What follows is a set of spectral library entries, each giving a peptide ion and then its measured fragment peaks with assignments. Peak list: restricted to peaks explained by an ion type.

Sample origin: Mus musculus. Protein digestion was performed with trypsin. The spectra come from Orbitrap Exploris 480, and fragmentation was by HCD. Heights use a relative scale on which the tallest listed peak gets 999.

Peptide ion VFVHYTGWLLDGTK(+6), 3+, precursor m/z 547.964
110.071(577) (imm H);120.081(599) (imm F);135.123(246) (y1-H2O+);136.076(240) (imm Y);153.133(245) (y1+);159.092(862) (imm W);205.108(106) (y4-NH3++);219.149(371) (a2+)
237.135(245) (int VH);247.145(115) (b2+);254.182(90) (y2+);273.136(97) (int HY-CO);301.129(190) (int HY);311.202(621) (y3+);384.204(224) (int FVH);426.229(532) (y4+)
455.278(85) (a4+);483.272(238) (b4+);521.307(102) (y5-H2O+);539.314(999) (y5+);646.342(187) (b5+);648.837(188) (y11++);652.397(639) (y6+);786.389(165) (b7-H2O+)
804.403(309) (b7+);895.502(140) (y8+);990.485(205) (b8+);996.551(197) (y9+);1159.615(223) (y10+)
Assignment confidence: near certain

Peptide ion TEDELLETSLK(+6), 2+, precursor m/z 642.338
135.123(121) (y1-H2O+);153.133(165) (y1+);203.103(999) (a2+);231.097(453) (b2+);245.076(166) (int ED);346.125(203) (b3+);353.250(141) (y3+);358.160(112) (int DEL)
454.297(283) (y4+);475.169(100) (b4+);583.342(321) (y5+);696.425(508) (y6+);809.510(352) (y7+);938.550(204) (y8+);1053.579(790) (y9+)
Assignment confidence: near certain

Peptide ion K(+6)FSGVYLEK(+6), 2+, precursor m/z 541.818
120.081(135) (imm F);135.123(999) (y1-H2O+);136.076(128) (imm Y);136.107(145) (y1-NH3+);153.133(215) (y1+);244.131(60) (int SGV);264.163(124) (y2-H2O+);282.175(109) (y2+)
395.260(103) (y3+);407.195(100) (int SGVY);525.321(52) (b5+);533.307(76) (precursor-NH3++);558.323(124) (y4+);660.382(36) (a6+);688.378(100) (b6+);714.419(80) (y6+)
783.447(42) (b7-H2O+);930.506(59) (b8+);948.514(375) (y8+)
Assignment confidence: near certain

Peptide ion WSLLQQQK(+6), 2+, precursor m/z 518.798
135.123(203) (y1-H2O+);153.133(129) (y1+);159.092(999) (imm W);246.125(87) (a2+);256.108(123) (b2-H2O+);274.119(116) (b2+);281.192(93) (y2+);391.241(156) (y3-H2O+)
392.224(167) (y3-NH3+);409.251(107) (y3+);537.311(235) (y4+);650.393(437) (y5+);763.477(385) (y6+);850.510(496) (y7+)
Assignment confidence: near certain

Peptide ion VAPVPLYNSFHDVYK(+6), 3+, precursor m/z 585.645
110.071(292) (imm H);120.081(576) (imm F);135.123(152) (y1-H2O+);136.076(262) (imm Y);136.107(85) (y1-NH3+);143.118(440) (a2+);153.133(147) (y1+);169.098(80) (int AP)
169.134(999) (int PV-CO);171.113(246) (b2+);183.150(470) (int PL-CO);197.129(301) (int PV);211.144(307) (int PL);316.197(128) (y2+);530.293(94) (y4+);589.784(177) (y9++)
646.328(128) (y10++);667.358(118) (y5+);694.852(494) (y11++);814.410(93) (y6+);901.452(117) (y7+);1015.498(214) (y8+);1178.557(369) (y9+);1291.651(102) (y10+)
1388.703(143) (y11+)
Assignment confidence: near certain